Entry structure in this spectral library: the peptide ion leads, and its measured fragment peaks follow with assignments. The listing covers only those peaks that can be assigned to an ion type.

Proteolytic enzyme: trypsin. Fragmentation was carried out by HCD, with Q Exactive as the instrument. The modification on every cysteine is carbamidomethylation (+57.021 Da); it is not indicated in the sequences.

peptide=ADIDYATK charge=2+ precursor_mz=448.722
84.08 <37> [immonium K-NH3]  86.10 <999> [immonium L/I]  129.10 <74> [y1-H2O]  130.09 <47> [y1-NH3]
136.08 <58> [immonium Y]  147.11 <95> [y1]  159.08 <398> [a2]  169.06 <37> [b2-H2O]
187.07 <409> [b2]  201.12 <138> [DI-CO internal]  229.12 <70> [DI internal]  230.15 <59> [y2-H2O]
248.16 <231> [y2]  279.10 <46> [DY internal]  319.20 <152> [y3]  350.13 <50> [DYA internal]
451.18 <38> [DYAT internal]  482.26 <277> [y4]  597.29 <487> [y5]  710.37 <460> [y6]
825.40 <171> [y7]
Estimated probability: 0.99

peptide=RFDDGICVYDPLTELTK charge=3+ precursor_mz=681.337
147.11 <79> [y1]  183.15 <85> [PL-CO internal]  211.14 <71> [PL internal]  213.09 <59> [DP internal]
232.11 <165> [CV-CO internal]  260.11 <95> [CV internal]  279.10 <97> [YD internal]  352.67 <71> [b6++]
361.24 <57> [y3]  401.24 <336> [y7++]  432.69 <84> [b7++]  441.24 <88> [PLTE internal]
490.29 <82> [y4]  534.23 <143> [b4]  554.32 <63> [PLTEL internal]  591.25 <427> [b5]
591.34 <160> [y5]  676.34 <202> [a6]  704.33 <754> [b6]  801.47 <999> [y7]
864.37 <562> [b7]  916.50 <447> [y8]  935.44 <146> [a8]  963.44 <401> [b8]
1079.56 <488> [y9]  1178.63 <133> [y10]  1241.52 <131> [b10]
Estimated probability: 0.99

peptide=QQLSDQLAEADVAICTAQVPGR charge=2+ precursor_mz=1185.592
175.12 <76> [y1]  240.10 <58> [b2-NH3]  257.12 <119> [b2]  329.19 <999> [y3]
353.18 <122> [b3-NH3]  370.21 <81> [b3]  428.26 <186> [y4]  440.21 <63> [b4-NH3]
444.21 <62> [QLSD internal]  554.26 <69> [b5-H2O]  555.24 <85> [b5-NH3]  556.32 <99> [y5]
572.27 <82> [b5]  627.36 <93> [y6]  683.30 <143> [b6-NH3]  700.33 <58> [b6]
728.41 <116> [y7]  796.38 <280> [b7-NH3]  813.41 <82> [b7]  867.42 <129> [b8-NH3]
884.45 <62> [b8]  888.44 <403> [y8]  996.47 <79> [b9-NH3]  1001.52 <223> [y9]
1013.49 <70> [b9]  1072.56 <382> [y10]  1171.63 <161> [y11]  1176.59 <400> [precursor-H2O++]
1281.60 <69> [b12-NH3]  1286.65 <253> [y12]  1357.69 <329> [y13]  1486.73 <313> [y14]
1557.77 <445> [y15]  1670.86 <160> [y16]  1798.91 <72> [y17]  1913.95 <77> [y18]
2000.98 <116> [y19]  2114.07 <59> [y20]
Estimated probability: 0.99